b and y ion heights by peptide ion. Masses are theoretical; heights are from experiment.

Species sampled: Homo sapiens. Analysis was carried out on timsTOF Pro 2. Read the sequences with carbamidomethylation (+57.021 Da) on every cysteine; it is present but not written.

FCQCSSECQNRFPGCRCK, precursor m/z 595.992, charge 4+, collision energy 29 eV
308.106 34 (b_2);
436.165 38 (b_3);
540.763 100 (y_8++);
596.196 66 (b_4);
597.785 62 (y_9++);
661.814 71 (y_10++);
680.297 41 (y_5);
683.228 44 (b_5);
741.829 54 (y_11++);
770.260 34 (b_6);
777.349 86 (y_6);
806.351 61 (y_12++);
849.867 68 (y_13++);
893.383 98 (y_14++);
973.398 64 (y_15++)

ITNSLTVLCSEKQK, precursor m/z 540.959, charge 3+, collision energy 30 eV
403.266 58 (y_3);
416.214 41 (b_4);
446.731 54 (y_7++);
496.266 47 (y_8++);
529.298 4 (b_5);
532.309 56 (y_4);
546.790 55 (y_9++);
603.332 39 (y_10++);
619.341 41 (y_5);
630.346 33 (b_6);
646.848 20 (y_11++);
703.869 66 (y_12++);
737.882 26 (b_13++);
754.393 92 (y_13++);
779.372 76 (y_6);
842.498 23 (b_8);
892.456 100 (y_7);
991.524 26 (y_8);
1092.572 56 (y_9);
1205.656 24 (y_10);
1292.688 21 (y_11)

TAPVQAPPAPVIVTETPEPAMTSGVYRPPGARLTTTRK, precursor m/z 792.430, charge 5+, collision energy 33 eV
369.213 15 (b_4);
497.272 100 (b_5);
568.309 84 (b_6);
665.362 18 (b_7);
833.452 22 (b_9);
1029.573 27 (b_11);
1142.657 25 (b_12);
1241.725 4 (b_13)

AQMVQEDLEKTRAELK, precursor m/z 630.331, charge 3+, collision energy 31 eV
200.103 4 (b_2);
260.197 5 (y_2);
331.143 7 (b_3);
359.216 2 (y_6++);
389.239 3 (y_3);
430.212 5 (b_4);
460.277 5 (y_4);
487.785 1 (y_8++);
544.327 4 (y_9++);
558.270 2 (b_5);
601.841 4 (y_10++);
616.378 3 (y_5);
666.362 8 (y_11++);
687.313 2 (b_6);
715.359 2 (b_12++);
717.425 3 (y_6);
730.391 33 (y_12++);
750.877 2 (b_13++);
779.925 44 (y_13++);
802.340 2 (b_7);
815.399 4 (b_14++);
845.446 100 (y_14++);
845.520 1 (y_7);
871.941 4 (b_15++);
909.475 5 (y_15++);
915.424 2 (b_8);
974.563 1 (y_8);
1087.647 1 (y_9);
1202.674 3 (y_10);
1331.717 1 (y_11);
1459.775 1 (y_12)

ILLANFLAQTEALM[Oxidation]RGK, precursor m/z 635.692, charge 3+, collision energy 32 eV
227.175 23 (b_2);
340.259 17 (b_3);
360.235 12 (y_3);
507.271 14 (y_4);
560.793 20 (y_10++);
617.335 19 (y_11++);
620.355 2 (y_5);
690.869 20 (y_12++);
691.392 14 (y_6);
747.890 31 (y_13++);
783.409 43 (y_14++);
820.435 11 (y_7);
839.951 100 (y_15++);
896.493 14 (y_16++);
921.482 33 (y_8);
984.588 7 (b_9);
1049.541 9 (y_9);
1120.578 16 (y_10);
1233.662 15 (y_11);
1380.730 12 (y_12)

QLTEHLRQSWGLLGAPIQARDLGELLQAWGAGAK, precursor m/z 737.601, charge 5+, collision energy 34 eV
403.230 36 (y_5);
589.309 54 (y_6);
657.364 36 (y_13++);
660.346 88 (y_7);
668.841 35 (b_11++);
722.383 39 (b_6);
725.383 100 (b_12++);
788.405 54 (y_8);
810.436 44 (b_14++);
845.955 45 (b_15++);
878.484 37 (b_7);
892.476 38 (y_17++);
901.489 35 (y_9);
1093.575 38 (b_9);
1279.654 13 (b_10);
1335.709 53 (b_24++)

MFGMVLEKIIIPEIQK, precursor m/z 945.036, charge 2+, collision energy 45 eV
275.171 15 (y_2);
336.138 44 (b_3);
388.255 62 (y_3);
467.178 41 (b_4);
566.247 61 (b_5);
614.351 71 (y_5);
679.331 41 (b_6);
727.435 100 (y_6);
808.373 42 (b_7);
840.519 24 (y_7);
936.468 23 (b_8);
953.603 44 (y_8);
1049.552 42 (b_9);
1081.698 37 (y_9);
1162.636 33 (b_10);
1210.741 25 (y_10);
1275.720 21 (b_11);
1323.825 23 (y_11);
1422.893 39 (y_12)

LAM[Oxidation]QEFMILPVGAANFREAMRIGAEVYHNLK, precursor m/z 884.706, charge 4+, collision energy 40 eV
332.164 85 (b_3);
460.222 31 (b_4);
511.299 58 (y_4);
589.265 100 (b_5);
674.362 33 (y_5);
736.333 72 (b_6);
773.430 34 (y_6);
815.922 16 (y_14++);
867.374 50 (b_7);
967.507 59 (y_16++);
980.458 37 (b_8);
1053.529 41 (b_19++);
1093.542 23 (b_9);
1095.565 22 (y_19++);
1143.616 49 (y_10);
1222.137 43 (y_22++);
1278.679 32 (y_23++);
1335.221 29 (y_24++)

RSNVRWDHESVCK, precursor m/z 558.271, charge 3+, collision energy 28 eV
406.212 46 (y_3);
457.252 48 (b_4);
457.733 74 (b_7++);
493.244 48 (y_4);
590.784 100 (b_9++);
622.286 32 (y_5);
634.300 89 (b_10++);
683.834 37 (b_11++);
759.345 50 (y_6);
763.849 64 (b_12++);
874.372 53 (y_7)

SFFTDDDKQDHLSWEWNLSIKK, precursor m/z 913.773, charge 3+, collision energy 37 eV
668.776 100 (b_11++);
888.530 91 (y_7);
926.395 78 (b_15++);
1071.534 74 (y_17++);
1084.458 74 (b_9);
1132.998 61 (b_18++);
1179.572 60 (y_19++);
1253.106 57 (y_20++);
1290.684 53 (y_10)